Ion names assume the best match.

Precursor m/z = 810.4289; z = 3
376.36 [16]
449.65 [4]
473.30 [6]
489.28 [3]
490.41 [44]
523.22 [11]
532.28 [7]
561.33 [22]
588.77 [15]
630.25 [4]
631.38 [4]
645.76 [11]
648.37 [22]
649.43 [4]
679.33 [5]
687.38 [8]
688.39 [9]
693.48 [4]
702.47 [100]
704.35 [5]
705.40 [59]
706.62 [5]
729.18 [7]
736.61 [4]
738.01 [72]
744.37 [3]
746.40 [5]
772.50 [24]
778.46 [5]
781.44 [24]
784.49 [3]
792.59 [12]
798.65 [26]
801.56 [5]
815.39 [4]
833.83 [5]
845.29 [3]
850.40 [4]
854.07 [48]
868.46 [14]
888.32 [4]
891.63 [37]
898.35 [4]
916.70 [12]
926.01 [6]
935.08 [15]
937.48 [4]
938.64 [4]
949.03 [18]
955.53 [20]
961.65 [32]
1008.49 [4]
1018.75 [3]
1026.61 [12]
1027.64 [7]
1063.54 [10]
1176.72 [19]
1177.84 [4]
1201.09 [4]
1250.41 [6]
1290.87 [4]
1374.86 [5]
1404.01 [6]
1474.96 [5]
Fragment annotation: 376.36 [y1]; 490.41 [y2]; 561.33 [y3]; 648.37 [y4]; 705.40 [y5]; 868.46 [y6]; 955.53 [y7]; 1026.61 [y8]; 744.37 [b5]; 815.39 [b6]; 1063.54 [b8]; 1176.72 [b9]; 588.77 [b9(2+)]; 645.76 [b10(2+)]; 702.47 [b11(2+)]; 738.01 [b12(2+)]; 781.44 [b13(2+)]; 891.63 [b15(2+)]; 935.08 [b16(2+)]; 473.30 [y2-NH3]; 631.38 [y4-NH3]; 687.38 [y5-H2O]; 688.39 [y5-NH3]; 850.40 [y6-H2O]; 937.48 [y7-H2O]; 1008.49 [y8-H2O]; 693.48 [b11-H2O(2+)]; 772.50 [b13-H2O(2+)]; 854.07 [b14-H2O(2+)]; 926.01 [b16-H2O(2+)]; 961.65 [b17-H2O(2+)]; 649.43 [y4+i]; 1177.84 [b9+i]
Candidate sequences:
#1 [+229.1629]-QAEADATFINLASYGSANK[+229.1629] [99%]
Calculated monoisotopic mass: 2428.2640 Da
Precursor mass error: +0.4 ppm
Share of listed intensity explained: 77%
Bonds covered: 13 of 18
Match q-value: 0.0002
From protein: SPFH domain/band 7 family protein (PAPYR_5091, A0ABQ8UII3)
Taxon: Paratrimastix pyriformis

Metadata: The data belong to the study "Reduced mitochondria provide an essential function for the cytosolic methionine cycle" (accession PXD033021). The sample derives from Paratrimastix pyriformis. Sample conditions: material: cells; tmt channels: differential centrifugation subcellular fractions (LOPIT). Digestion of the proteins employed trypsin. Measured on Orbitrap Fusion (CID). MS2 resolution: low (0.5 m/z tolerance).